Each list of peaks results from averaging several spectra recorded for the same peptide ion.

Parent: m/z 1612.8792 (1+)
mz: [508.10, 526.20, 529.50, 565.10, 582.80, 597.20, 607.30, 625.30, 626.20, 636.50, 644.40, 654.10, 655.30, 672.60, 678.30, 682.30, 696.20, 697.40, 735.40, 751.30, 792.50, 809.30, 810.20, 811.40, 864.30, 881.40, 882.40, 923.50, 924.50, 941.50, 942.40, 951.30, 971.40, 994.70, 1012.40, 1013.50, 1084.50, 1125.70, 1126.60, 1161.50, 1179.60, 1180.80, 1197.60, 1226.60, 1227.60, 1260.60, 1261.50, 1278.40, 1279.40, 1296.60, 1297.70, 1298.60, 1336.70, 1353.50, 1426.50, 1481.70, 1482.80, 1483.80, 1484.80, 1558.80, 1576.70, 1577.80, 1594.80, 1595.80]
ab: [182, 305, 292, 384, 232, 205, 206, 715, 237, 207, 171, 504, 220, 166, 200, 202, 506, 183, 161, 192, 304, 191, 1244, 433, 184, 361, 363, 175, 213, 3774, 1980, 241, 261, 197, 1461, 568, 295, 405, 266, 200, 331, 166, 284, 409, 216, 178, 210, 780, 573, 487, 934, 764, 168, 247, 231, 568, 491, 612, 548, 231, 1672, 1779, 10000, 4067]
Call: EGEATLAPSLDLVGKI
Reliability: 0.98
Other contenders: none
Elemental formula: C71H121N17O25; Theoretical neutral mass: 1611.8720 Da; Matched intensity: 46%; Protein match: Alkyl hydroperoxide reductase C (ahpC, P0AE08); Residues: 172-187; Protein's organism: Escherichia coli
Labelled peaks:
y9: 941.50
y9 iso1: 942.40
y10: 1012.40
y10 iso1: 1013.50
y13: 1297.70
y13 iso1: 1298.60
y15: 1483.80
y15 iso1: 1484.80
parent-H2O: 1594.80

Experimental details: Source organism: Escherichia coli. Precursors were fragmented using CID. Fragments were measured at unit resolution, so match them within 0.5 m/z.